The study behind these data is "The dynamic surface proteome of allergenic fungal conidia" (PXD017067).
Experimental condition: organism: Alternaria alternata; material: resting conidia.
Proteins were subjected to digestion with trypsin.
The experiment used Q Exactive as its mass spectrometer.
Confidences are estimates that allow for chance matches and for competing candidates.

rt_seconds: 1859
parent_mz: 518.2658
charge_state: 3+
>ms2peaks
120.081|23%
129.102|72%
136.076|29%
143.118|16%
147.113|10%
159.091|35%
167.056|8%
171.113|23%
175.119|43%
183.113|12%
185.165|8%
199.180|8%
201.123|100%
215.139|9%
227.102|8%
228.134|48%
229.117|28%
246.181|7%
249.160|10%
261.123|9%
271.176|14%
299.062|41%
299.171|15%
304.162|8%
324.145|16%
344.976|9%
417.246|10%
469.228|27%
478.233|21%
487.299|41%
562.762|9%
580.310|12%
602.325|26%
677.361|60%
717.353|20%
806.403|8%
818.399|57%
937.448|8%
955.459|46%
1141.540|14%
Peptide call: IGGLAWHTDDQALR (prob. 0.99)
PTMs: none | Calculated mass: 1551.7794 Da | Error: -2.5 ppm | Cleavages seen: 9 of 13 | Source protein: RRM domain-containing protein (AA0117_g6908, A0A4Q4NDN9) | Protein positions: 6-19 | Residues whose order the peaks leave open: I1-G2, L4-A5, Q11-L13
Fragment assignments:
* 143.118 = a(2)+
* 159.091 = imm. W
* 171.113 = b(2)+
* 175.119 = y(1)+
* 228.134 = b(3)+
* 271.176 = y(2)-NH3+
* 299.171 = internal GGLA
* 324.145 = internal WH
* 469.228 = y(8)-H2O++
* 478.233 = y(8)++
* 487.299 = y(4)+
* 562.762 = y(9)-NH3++
* 602.325 = y(5)+
* 717.353 = y(6)+
* 818.399 = y(7)+
* 937.448 = y(8)-H2O+
* 955.459 = y(8)+
* 1141.540 = y(9)+